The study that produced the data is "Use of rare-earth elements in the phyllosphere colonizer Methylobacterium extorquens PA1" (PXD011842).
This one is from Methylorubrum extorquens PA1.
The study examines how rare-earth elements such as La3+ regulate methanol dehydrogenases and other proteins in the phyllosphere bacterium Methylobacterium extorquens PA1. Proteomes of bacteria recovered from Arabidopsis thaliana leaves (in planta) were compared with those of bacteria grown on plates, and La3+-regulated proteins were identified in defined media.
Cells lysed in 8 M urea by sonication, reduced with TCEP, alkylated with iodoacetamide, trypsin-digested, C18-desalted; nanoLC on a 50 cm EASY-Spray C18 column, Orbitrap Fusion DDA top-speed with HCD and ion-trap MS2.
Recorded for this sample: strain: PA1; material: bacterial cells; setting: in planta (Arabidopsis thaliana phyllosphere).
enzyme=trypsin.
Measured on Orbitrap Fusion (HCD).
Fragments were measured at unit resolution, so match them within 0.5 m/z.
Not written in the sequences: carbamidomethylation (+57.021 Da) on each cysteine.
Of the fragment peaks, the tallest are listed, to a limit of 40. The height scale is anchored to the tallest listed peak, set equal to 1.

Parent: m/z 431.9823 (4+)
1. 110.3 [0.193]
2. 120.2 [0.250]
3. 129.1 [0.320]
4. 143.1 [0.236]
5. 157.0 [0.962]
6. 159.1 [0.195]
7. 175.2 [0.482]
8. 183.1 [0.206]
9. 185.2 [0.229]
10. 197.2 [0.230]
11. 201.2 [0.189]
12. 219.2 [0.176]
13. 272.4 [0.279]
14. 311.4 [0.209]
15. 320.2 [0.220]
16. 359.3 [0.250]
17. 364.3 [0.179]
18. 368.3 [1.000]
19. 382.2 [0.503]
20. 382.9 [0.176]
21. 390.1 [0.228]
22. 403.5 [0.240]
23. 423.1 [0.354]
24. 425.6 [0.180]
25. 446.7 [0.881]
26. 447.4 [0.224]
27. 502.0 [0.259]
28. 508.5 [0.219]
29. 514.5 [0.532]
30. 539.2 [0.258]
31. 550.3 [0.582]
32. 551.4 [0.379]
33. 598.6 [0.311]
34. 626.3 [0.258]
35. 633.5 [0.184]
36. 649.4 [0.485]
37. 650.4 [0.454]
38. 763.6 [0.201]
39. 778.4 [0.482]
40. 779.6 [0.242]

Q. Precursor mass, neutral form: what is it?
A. By the relation M = (m/z − 1.00728) × 4, M is 1723.900 Da.

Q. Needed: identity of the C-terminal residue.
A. R, that is, arginine.

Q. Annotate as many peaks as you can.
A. y1 +R 175.2, y4 +FLD 550.3, y5 +V 649.4, y6 +E 778.4, y8++ +SH 502.0, y13+++ 514.5, b2 +AL 185.2, b10++ 539.2, a2 or y1-H2O 157.0, Imm-H 110.3, Imm-F 120.2

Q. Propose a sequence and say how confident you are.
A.
1) ALLGRPDSHEVFLDR, probability 99%

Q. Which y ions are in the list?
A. y1, y4, y5, y6, y8 and y13.

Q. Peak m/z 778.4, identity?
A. m/z: 778.4 | Ion: y6 | Description: the last 6 residues (EVFLDR), charge 1+

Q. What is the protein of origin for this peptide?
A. Bifunctional glutamine synthetase adenylyltransferase/adenylyl-removing enzyme (glnE, A0A2N9AZL1), residues 627 to 641.

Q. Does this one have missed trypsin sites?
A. Missed cleavages: none.